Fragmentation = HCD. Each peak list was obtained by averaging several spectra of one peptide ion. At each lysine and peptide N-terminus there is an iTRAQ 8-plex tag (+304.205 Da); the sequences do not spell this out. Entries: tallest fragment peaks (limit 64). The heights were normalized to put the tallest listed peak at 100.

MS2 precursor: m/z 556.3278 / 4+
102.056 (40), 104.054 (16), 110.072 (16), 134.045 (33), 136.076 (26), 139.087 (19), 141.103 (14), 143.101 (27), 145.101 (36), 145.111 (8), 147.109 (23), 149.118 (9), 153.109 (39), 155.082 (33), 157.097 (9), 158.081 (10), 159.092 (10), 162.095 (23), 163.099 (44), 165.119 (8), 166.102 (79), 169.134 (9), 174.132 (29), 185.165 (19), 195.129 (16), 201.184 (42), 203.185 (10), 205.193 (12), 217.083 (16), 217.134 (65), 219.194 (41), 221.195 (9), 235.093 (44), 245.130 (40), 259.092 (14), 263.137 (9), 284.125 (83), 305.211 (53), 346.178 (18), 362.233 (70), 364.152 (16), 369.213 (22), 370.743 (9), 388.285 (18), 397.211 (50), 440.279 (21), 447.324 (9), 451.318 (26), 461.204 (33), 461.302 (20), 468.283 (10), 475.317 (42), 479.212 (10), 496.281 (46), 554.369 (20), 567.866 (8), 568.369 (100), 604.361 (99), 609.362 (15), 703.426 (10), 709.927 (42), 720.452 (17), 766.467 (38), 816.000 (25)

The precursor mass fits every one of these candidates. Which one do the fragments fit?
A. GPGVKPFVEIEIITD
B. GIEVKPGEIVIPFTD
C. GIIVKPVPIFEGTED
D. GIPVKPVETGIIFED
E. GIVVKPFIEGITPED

B. Matched b and y ion counts: 3 for A, 11 for B, 3 for C, 3 for D and 4 for E.

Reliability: 99%
Fragment annotation: b5++ (568.37); b3 (604.36); int. PGE (284.13); b1 (362.23); intact tag (305.21); int. PGEI (397.21); int. PGEIV (496.28); y2 (235.09); b8++ (709.93); b2 (475.32); imm E (102.06); b9++ (766.47); y1 (134.05); y4-H2O (461.20); b10++ (816.00); int. PFT (346.18); y3-H2O (364.15); y2-H2O (217.08); int. PGEIVI (609.36); b4 (703.43); y4 (479.21); a2 (447.32)